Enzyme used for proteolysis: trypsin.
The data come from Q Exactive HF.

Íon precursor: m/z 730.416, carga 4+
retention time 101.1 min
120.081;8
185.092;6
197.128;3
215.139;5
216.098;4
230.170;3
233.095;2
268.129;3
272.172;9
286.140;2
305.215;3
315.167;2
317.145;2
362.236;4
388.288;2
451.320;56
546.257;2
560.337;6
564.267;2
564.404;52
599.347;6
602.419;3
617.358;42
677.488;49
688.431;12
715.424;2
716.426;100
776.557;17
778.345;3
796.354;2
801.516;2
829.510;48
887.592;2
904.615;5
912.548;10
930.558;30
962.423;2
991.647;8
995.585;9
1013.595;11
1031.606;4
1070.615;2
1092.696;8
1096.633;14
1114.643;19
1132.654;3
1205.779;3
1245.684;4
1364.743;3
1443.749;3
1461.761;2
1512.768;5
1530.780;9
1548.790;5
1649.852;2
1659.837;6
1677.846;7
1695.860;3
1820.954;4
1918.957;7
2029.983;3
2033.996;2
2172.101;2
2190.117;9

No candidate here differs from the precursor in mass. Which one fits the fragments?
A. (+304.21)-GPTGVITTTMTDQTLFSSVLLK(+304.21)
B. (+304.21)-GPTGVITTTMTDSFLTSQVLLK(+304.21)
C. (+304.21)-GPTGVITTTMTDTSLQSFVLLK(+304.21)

The answer is B.

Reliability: near certain
Annotated peaks: 451.320 y(1), 564.404 y(2), 677.488 y(3), 776.557 y(4), 904.615 y(5), 991.647 y(6), 1092.696 y(7), 1205.779 y(8), 362.236 b(1), 560.337 b(3), 617.358 b(4), 716.426 b(5), 829.510 b(6), 930.558 b(7), 1031.606 b(8), 1132.654 b(9), 1364.743 b(11), 887.592 y(5)-NH3, 599.347 b(4)-H2O, 912.548 b(7)-H2O, 1013.595 b(8)-H2O, 1114.643 b(9)-H2O, 1245.684 b(10)-H2O, 1461.761 b(12)-H2O, 1548.790 b(13)-H2O, 1695.860 b(14)-H2O, 688.431 a(5), 801.516 a(6), 197.128 internal IT-H2O, 215.139 internal IT, 216.098 internal SQ, 233.095 internal TM, 315.167 internal SQV, 317.145 internal TSQ, 120.081 immonium F, 305.215 whole tag